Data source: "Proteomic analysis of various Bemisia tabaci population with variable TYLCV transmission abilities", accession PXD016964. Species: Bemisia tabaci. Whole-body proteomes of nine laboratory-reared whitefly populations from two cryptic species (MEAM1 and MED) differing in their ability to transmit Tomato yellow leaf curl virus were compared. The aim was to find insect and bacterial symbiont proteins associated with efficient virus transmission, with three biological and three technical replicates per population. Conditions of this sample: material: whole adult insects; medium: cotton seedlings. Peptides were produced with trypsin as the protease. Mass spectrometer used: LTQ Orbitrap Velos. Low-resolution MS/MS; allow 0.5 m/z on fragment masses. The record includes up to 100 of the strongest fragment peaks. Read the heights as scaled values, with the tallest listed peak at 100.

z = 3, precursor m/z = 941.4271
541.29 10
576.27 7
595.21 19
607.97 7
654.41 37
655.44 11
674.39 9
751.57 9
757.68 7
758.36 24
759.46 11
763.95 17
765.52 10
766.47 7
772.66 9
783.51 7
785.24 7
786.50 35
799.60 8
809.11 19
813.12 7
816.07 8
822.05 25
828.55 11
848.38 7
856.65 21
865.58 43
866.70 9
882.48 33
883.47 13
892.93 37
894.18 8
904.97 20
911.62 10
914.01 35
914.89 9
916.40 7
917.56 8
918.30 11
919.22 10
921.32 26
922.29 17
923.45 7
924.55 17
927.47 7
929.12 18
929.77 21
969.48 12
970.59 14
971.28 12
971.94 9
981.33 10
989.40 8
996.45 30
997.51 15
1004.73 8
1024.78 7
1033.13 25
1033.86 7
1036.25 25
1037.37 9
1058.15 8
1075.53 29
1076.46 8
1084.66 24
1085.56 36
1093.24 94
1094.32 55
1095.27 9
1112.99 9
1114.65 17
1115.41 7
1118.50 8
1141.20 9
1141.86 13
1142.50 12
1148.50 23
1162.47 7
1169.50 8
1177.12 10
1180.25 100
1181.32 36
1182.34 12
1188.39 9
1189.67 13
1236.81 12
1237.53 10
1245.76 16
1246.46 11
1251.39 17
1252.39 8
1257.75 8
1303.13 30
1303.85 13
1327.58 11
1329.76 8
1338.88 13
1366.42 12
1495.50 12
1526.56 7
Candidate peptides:
1. KDALLIEVNPYAEDASGDYYC[Methylthio]LDAK (probable)
PTMs: methylthio (MMTS) blocking on C21
Chemical formula: C124H188N28O43S2
Calculated monoisotopic mass: 2821.2826 Da
Intensity explained: 51%
Bonds covered: 14 of 24
Order not fixed by the main ion series: K1-L5, E7-V8, P10-A12, C21-D23, A24-K25
Peaks accounted for: b5+ (541.29), y5+ (595.21), b6+ (654.41), b6+ isotope (655.44), y6+ (758.36), y6+ isotope (759.46), b14++ (786.50), b15++ (822.05), b16++ or y15++ (865.58), b8+ (882.48), b8+ isotope (883.47), b17++ (894.18), y16++ (914.01), y7+ (921.32), y7+ isotope (922.29), b9+ (996.45), b9+ isotope (997.51), b19++ (1033.13), y8+ (1036.25), y8+ isotope (1037.37), y9+ (1093.24), y9+ isotope (1094.32), b20++ (1114.65), y10-H2O+ (1162.47), y10+ (1180.25), y10+ isotope (1181.32), y11+ (1251.39), y11+ isotope (1252.39), b23++ (1303.13), b12+ (1327.58), y12+ (1366.42), y13+ (1495.50)